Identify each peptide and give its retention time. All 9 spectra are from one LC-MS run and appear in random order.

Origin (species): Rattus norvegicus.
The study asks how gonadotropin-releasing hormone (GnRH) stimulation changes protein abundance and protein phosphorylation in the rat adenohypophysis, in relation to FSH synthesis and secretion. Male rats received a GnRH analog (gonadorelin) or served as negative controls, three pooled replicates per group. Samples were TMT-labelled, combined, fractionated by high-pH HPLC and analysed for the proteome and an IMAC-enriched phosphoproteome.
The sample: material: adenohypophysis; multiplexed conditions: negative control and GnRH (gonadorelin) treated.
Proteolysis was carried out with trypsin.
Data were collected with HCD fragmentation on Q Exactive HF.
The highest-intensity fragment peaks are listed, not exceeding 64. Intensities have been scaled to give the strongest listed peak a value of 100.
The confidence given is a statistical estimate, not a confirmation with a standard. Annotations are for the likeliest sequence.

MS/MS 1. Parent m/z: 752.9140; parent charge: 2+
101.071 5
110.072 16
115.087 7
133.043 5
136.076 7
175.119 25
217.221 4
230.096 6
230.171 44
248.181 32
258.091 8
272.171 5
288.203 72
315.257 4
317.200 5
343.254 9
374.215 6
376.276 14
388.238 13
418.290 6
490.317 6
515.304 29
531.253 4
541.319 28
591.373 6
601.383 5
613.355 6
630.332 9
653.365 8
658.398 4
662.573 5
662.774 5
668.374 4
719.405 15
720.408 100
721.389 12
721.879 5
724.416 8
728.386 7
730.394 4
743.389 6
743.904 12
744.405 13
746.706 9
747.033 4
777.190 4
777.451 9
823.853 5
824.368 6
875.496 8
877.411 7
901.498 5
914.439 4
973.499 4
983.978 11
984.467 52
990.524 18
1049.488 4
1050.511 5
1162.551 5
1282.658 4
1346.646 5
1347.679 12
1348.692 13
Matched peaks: 376.276: y1 +K[TMT6plex], 490.317: y2 +N, 591.373: y3 +T, 875.496: y5 +FH, 990.524: y6 +D, 343.254: b1 +[TMT6plex]-L, 515.304: b3 +GN[Deamidated], 630.332: b4 +D, 973.499: y6-NH3, 315.257: a1, 743.904: parent-H2O(2+), 744.405: parent-NH3(2+), 110.072: H immonium, 230.171: whole tag
Rank 1: [TMT6plex]-LGN[Deamidated]DFHTNK[TMT6plex]
Assignment confidence: 99%
Retention time: 26.7 min

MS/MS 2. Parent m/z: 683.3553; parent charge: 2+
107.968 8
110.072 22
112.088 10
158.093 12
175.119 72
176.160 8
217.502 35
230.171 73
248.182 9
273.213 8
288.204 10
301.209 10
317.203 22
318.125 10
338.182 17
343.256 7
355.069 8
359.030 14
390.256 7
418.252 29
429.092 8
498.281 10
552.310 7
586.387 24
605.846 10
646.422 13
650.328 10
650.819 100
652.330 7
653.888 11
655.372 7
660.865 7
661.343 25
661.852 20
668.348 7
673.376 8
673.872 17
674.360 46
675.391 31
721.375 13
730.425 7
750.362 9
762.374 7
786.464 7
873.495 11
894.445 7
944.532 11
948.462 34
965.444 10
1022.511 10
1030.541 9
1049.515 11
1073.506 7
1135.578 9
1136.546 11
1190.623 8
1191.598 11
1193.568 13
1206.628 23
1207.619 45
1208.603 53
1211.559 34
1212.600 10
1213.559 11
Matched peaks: 175.119: y1 +R, 750.362: y7, 948.462: y9 +PT, 1049.515: y10 +T, 317.203: b1 +[TMT6plex]-S, 418.252: b2 +T, 673.376: b5 +PTG, 786.464: b6 +I, 873.495: b7 +S, 944.532: b8 +A, 1191.598: b10 +SC[Carbamidomethyl], 158.093: y1-NH3, 318.125: y2-NH3, 655.372: b5-H2O, 390.256: a2, 674.360: parent-H2O(2+), 112.088: R-NH3 immonium, 230.171: whole tag
Rank 1: [TMT6plex]-STPTGISASC[Carbamidomethyl]R
Assignment confidence: 99%
Retention time: 17.1 min

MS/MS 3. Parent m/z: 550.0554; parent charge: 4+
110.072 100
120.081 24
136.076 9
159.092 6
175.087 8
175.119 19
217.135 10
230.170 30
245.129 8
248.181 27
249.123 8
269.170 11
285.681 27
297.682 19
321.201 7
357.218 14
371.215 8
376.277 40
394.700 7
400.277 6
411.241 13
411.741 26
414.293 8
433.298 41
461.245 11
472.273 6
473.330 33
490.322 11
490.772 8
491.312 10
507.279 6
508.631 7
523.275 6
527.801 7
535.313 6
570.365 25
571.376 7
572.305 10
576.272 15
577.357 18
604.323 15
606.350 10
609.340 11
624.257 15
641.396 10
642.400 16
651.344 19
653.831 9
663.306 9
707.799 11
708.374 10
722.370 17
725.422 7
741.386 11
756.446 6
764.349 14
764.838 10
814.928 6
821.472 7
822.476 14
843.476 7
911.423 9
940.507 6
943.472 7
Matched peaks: 376.277: y1 +K[TMT6plex], 433.298: y2 +G, 570.365: y3 +H, 285.681: y3(2+), 641.396: y4 +A, 321.201: y4(2+), 527.801: y7(2+) +YHL, 609.340: y8(2+) +Y, 414.293: b2 +[TMT6plex]-AL, 642.400: b4 +LN[Deamidated], 756.446: b5 +N, 843.476: b6 +S, 490.772: b7(2+) +H, 572.305: b8(2+) +Y, 653.831: b9(2+) +Y, 722.370: b10(2+) +H, 110.072: H immonium, 136.076: Y immonium, 230.170: whole tag
Rank 1: [TMT6plex]-ALLN[Deamidated]NSHYYHLAHGK[TMT6plex]
Assignment confidence: 90%
Close rivals: [TMT6plex]-ALLNN[Deamidated]SHYYHLAHGK[TMT6plex] (prob. 5%)
Retention time: 29.5 min

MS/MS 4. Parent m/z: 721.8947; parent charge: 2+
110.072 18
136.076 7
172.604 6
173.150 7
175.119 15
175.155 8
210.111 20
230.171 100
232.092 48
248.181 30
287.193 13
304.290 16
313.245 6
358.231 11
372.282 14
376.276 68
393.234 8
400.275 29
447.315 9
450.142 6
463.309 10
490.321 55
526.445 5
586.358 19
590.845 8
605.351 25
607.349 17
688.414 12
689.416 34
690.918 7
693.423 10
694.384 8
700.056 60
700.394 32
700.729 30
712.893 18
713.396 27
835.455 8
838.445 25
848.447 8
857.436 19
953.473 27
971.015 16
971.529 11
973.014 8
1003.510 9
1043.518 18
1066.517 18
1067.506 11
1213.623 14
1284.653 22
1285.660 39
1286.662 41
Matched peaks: 376.276: y1 +K[TMT6plex], 490.321: y2 +N, 605.351: y3 +D, 857.436: y5 +HN[Deamidated], 1043.518: y6 +W, 287.193: b1 +[TMT6plex]-G, 400.275: b2 +I, 586.358: b3 +W, 838.445: b5 +HN[Deamidated], 953.473: b6 +D, 1067.506: b7 +N, 372.282: a2, 712.893: parent-H2O(2+), 110.072: H immonium, 230.171: whole tag, 713.396: parent-H2O(2+) 13C
Rank 1: [TMT6plex]-GIWHN[Deamidated]DNK[TMT6plex]
Assignment confidence: 98%
Retention time: 24.0 min

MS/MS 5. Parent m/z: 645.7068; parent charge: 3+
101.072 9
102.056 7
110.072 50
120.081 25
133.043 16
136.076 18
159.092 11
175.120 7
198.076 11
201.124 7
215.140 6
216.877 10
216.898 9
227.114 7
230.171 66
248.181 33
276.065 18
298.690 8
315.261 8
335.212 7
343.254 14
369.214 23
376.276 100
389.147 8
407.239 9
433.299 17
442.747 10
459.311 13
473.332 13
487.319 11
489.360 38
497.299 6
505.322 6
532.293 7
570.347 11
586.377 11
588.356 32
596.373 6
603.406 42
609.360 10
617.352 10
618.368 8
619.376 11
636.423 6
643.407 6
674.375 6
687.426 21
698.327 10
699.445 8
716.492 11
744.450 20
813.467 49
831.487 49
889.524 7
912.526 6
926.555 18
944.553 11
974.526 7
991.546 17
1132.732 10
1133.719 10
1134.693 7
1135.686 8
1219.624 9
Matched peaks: 376.276: y1 +K[TMT6plex], 489.360: y2 +L, 603.406: y3 +N, 716.492: y4 +L, 991.546: y6 +C[Carbamidomethyl]D, 674.375: y10(2+), 588.356: b4, 687.426: b5 +V, 744.450: b6 +G, 831.487: b7 +S, 944.553: b8 +I, 1219.624: b10 +C[Carbamidomethyl]D, 586.377: y3-NH3, 974.526: y6-NH3, 570.347: b4-H2O, 813.467: b7-H2O, 926.555: b8-H2O, 459.311: a3, 201.124: internal TV, 276.065: internal C[Carbamidomethyl]D, 389.147: internal IC[Carbamidomethyl]D, 133.043: C(cam) immonium, 230.171: whole tag
Rank 1: [TMT6plex]-SVATVGSIC[Carbamidomethyl]DLNLK[TMT6plex]
Assignment confidence: 99%
Retention time: 45.9 min

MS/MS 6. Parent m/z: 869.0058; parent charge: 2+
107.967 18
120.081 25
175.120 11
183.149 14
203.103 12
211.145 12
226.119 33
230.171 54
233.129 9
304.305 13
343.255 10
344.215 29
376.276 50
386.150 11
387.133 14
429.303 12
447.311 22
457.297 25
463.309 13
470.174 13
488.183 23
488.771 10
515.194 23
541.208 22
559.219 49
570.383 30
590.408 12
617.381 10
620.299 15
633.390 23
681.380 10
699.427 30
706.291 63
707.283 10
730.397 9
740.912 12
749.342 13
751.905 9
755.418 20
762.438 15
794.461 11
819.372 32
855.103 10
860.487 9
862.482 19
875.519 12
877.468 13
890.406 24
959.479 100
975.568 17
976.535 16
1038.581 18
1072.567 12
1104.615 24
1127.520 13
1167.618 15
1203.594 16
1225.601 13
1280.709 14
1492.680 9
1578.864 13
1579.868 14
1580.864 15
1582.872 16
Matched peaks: 376.276: y1 +K[TMT6plex], 447.311: y2 +A, 633.390: y3 +W, 762.438: y4 +E, 875.519: y5 +L, 1038.581: y6 +Y, 1167.618: y7 +E, 1280.709: y8 +L, 344.215: b1 +[TMT6plex]-N, 457.297: b2 +I, 570.383: b3 +L, 699.427: b4 +E, 862.482: b5 +Y, 975.568: b6 +L, 1104.615: b7 +E, 429.303: a2, 860.487: parent-NH3(2+), 230.171: whole tag
Rank 1: [TMT6plex]-NILEYLEWAK[TMT6plex]
Assignment confidence: 99%
Retention time: 54.8 min

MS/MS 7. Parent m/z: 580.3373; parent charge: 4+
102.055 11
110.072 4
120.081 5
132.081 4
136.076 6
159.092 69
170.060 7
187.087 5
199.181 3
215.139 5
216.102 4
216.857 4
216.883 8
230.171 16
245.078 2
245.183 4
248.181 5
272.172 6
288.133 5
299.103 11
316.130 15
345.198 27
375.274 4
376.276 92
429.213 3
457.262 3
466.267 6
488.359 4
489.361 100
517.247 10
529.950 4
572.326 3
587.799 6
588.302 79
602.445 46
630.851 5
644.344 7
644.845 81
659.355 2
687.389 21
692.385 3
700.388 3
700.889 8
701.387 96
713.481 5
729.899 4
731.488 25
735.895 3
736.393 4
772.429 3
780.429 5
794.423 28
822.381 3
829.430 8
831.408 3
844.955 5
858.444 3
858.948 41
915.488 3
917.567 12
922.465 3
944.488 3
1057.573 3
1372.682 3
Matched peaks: 376.276: y1 +K[TMT6plex], 489.361: y2 +L, 245.183: y2(2+), 602.445: y3 +I, 731.488: y4 +E, 917.567: y5 +W, 345.198: b1 +[TMT6plex]-N[Deamidated], 517.247: b3 +GD, 466.267: b5(2+) +GK[TMT6plex], 588.302: b7(2+) +ED, 644.845: b8(2+) +L, 701.387: b9(2+) +I, 794.423: b10(2+) +W, 858.948: b11(2+) +E, 915.488: b12(2+) +I, 713.481: y4-H2O, 457.262: b5-H2O(2+), 692.385: b9-H2O(2+), 245.078: internal ED, 288.133: internal WE-CO, 316.130: internal WE, 429.213: internal IWE, 659.355: internal DGK[TMT6plex]E, 102.055: E immonium, 159.092: W immonium, 230.171: whole tag
Rank 1: [TMT6plex]-N[Deamidated]GDGK[TMT6plex]EDLIWEILK[TMT6plex]
Assignment confidence: 99%
Retention time: 52.5 min

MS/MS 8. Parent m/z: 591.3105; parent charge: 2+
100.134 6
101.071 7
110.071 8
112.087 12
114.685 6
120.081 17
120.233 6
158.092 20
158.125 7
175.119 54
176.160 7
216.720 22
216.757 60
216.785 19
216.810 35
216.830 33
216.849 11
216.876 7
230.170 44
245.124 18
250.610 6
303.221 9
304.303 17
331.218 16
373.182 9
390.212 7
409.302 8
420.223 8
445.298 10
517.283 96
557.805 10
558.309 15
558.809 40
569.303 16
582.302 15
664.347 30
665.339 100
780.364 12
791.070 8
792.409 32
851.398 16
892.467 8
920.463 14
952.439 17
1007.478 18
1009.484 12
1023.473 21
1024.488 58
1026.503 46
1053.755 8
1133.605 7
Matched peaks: 175.119: y1 +R, 390.212: y3 +QS, 665.339: y5 +FQ, 780.364: y6 +D, 851.398: y7 +A, 331.218: b1 +[TMT6plex]-T, 517.283: b3 +AD, 664.347: b4 +F, 792.409: b5 +Q, 920.463: b6 +Q, 158.092: y1-NH3, 245.124: y2-NH3, 373.182: y3-NH3, 303.221: a1, 892.467: a6, 582.302: parent-H2O(2+), 101.071: Q immonium, 112.087: R-NH3 immonium, 120.081: F immonium, 230.170: whole tag
Rank 1: [TMT6plex]-TADFQQSR
Assignment confidence: 99%
Retention time: 15.1 min

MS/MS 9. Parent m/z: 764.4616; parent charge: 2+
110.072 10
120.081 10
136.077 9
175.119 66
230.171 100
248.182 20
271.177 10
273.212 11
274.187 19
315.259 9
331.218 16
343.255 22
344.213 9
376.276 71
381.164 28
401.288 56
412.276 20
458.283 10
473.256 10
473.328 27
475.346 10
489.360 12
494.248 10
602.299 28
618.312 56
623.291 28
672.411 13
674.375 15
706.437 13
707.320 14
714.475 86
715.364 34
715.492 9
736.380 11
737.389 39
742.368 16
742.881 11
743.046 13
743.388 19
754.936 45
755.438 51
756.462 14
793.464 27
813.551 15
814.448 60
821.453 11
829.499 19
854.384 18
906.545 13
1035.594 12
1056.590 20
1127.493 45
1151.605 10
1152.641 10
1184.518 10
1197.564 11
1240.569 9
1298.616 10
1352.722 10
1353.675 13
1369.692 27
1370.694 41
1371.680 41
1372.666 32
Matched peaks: 376.276: y1 +K[TMT6plex], 489.360: y2 +I, 714.475: y4 +PQ, 813.551: y5 +V, 344.213: b1 +[TMT6plex]-N, 473.256: b2 +E, 602.299: b3 +E, 814.448: b5 +IV, 1152.641: b8 +PQI, 230.171: whole tag
Rank 1: [TMT6plex]-NEEIVPQIK[TMT6plex]
Assignment confidence: 99%
Retention time: 37.7 min